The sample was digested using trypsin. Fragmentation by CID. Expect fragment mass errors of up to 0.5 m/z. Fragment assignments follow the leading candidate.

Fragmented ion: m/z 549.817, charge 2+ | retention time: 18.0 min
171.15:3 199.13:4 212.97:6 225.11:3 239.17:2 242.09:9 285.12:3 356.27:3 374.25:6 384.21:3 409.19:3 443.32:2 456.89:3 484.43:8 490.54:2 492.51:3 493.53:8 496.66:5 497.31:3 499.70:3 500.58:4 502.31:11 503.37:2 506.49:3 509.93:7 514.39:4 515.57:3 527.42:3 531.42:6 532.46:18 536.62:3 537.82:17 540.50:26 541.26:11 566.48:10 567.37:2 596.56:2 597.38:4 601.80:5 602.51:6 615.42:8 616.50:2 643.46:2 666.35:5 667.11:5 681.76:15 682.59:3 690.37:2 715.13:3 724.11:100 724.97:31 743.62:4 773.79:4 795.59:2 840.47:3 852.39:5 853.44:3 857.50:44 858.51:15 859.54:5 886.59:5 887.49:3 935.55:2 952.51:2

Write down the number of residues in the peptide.
A total of 9 residues.

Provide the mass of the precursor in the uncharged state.
1097.619 Da = 2 × (m/z − 1.00728).

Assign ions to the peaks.
857.50: y(7)
858.51: y(7) 13C
502.31: y(4)
242.09: b(2)
615.42: y(5)
374.25: y(3)
597.38: b(5)
225.11: b(2)-NH3
840.47: y(7)-NH3
503.37: y(4) 13C
616.50: y(5) 13C
935.55: b(8)-NH3
952.51: b(8)

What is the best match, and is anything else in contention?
{"IQNQLQNLK": "99%"}